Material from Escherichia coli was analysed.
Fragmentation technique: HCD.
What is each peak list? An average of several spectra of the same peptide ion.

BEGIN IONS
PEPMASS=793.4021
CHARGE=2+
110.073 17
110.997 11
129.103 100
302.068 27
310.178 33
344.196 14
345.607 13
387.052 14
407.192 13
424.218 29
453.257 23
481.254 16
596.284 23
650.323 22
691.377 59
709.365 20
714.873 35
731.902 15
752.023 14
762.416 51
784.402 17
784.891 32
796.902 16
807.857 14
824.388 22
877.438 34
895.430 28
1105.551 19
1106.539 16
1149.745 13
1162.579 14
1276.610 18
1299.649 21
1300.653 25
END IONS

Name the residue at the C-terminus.
Lysine (K).

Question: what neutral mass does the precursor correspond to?
1584.790 Da, where the mass equals 2 times (m/z − 1.00728).

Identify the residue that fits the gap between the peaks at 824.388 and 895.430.
The gap equals 71.042 and corresponds to alanine (A), which has a residue mass of 71.037.

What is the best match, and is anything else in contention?
SAKGHDIDAPGLNYK
Match probability: 99%

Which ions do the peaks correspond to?
  310.178 y2
  424.218 y3
  691.377 y6
  762.416 y7
  877.438 y8
  1105.551 y10
  1299.649 y12
  650.323 y12++
  344.196 b4
  481.254 b5
  596.284 b6
  709.365 b7
  824.388 b8
  895.430 b9
  1162.579 b12
  1276.610 b13
  129.103 y1-H2O
  407.192 y3-NH3
  453.257 a5
  784.402 p-H2O++
  784.891 p-NH3++
  110.073 Imm-H
  1106.539 y10 isotope
  1300.653 y12 isotope